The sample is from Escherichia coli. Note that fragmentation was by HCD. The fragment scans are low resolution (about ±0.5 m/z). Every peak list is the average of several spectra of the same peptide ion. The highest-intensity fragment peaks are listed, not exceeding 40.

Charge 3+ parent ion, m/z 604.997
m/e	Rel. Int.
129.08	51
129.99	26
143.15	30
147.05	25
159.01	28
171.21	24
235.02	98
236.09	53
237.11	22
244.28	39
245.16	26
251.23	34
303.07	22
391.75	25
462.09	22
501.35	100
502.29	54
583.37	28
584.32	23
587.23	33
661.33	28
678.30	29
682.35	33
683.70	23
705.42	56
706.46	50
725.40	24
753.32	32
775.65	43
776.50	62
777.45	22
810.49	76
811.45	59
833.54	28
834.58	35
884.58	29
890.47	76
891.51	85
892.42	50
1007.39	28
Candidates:
* IHQFGVAGLGGAGFPTGVK - very strong
Elemental formula: C84H129N23O22 | Monoisotopic mass: 1811.9683 Da | Intensity explained: 41% | Bonds covered: 10 of 18 | Protein: Ion-translocating oxidoreductase complex subunit C (rsxC, P77611) | Residues: 139-157 | Taxon: Escherichia coli
Fragment annotation:
- 129.08: y1-18
- 147.05: y1
- 251.23: b2
- 462.09: b9(2+)
- 501.35: y5
- 583.37: b5 or b13(2+)
- 682.35: b6
- 705.42: y7
- 725.40: a7
- 753.32: b7
- 776.50: y8
- 777.45: y8 isotope
- 810.49: b8
- 833.54: y9
- 890.47: y10